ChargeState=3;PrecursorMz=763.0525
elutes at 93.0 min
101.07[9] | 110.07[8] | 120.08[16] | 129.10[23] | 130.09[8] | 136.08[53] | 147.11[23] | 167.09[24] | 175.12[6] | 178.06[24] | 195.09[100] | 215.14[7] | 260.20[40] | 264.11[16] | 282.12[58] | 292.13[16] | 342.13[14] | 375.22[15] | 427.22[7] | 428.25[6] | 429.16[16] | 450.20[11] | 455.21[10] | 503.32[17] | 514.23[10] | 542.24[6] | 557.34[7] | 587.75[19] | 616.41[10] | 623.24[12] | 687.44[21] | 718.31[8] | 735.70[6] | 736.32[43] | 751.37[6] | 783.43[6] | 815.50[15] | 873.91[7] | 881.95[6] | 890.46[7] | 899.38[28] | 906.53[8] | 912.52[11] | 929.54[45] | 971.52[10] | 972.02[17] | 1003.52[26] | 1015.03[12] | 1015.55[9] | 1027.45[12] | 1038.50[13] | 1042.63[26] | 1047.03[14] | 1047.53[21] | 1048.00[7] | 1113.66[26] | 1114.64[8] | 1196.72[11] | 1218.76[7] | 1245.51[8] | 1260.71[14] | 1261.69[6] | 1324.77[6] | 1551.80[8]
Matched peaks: 195.09 b2; 282.12 b3; 136.08 Imm-Y; 929.54 y8; 736.32 b7; 260.20 y2; 899.38 b8; 1042.63 y9; 1113.66 y10; 1003.52 y17^2+; 167.09 a2; 129.10 y1-18; 147.11 y1; 687.44 y6; 1047.53 y18^2+ iso1; 587.75 b10^2+; 972.02 y17-64^2+ iso1; 503.32 y4; 292.13 internal-YQ; 429.16 internal-SPED; 264.11 b3-18; 815.50 y7; 375.22 y3; 342.13 internal-PED; 1047.03 y18^2+; 1260.71 y11; 623.24 b6; 1015.03 y18-64^2+; 1027.45 b9; 450.20 b8^2+; 912.52 y8-17; 616.41 y5; 971.52 y17-64^2+; 514.23 b9^2+; 101.07 Imm-Q; 130.09 y1-17; 110.07 Imm-H; 1245.51 b11; 718.31 b7-18; 557.34 y10^2+; 428.25 internal-ALKD
Rank 1: GHSPEDIYQM(+15.99)ALNQALKDLK (99%)
Monoisotopic mass: 2286.1314 Da; Precursor mass error: +1.9 ppm; Share of listed intensity explained: 82%; Observed mass: 2286.136 Da

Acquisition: Organism(s): Homo sapiens. Digestion: trypsin. The method of fragmentation was HCD.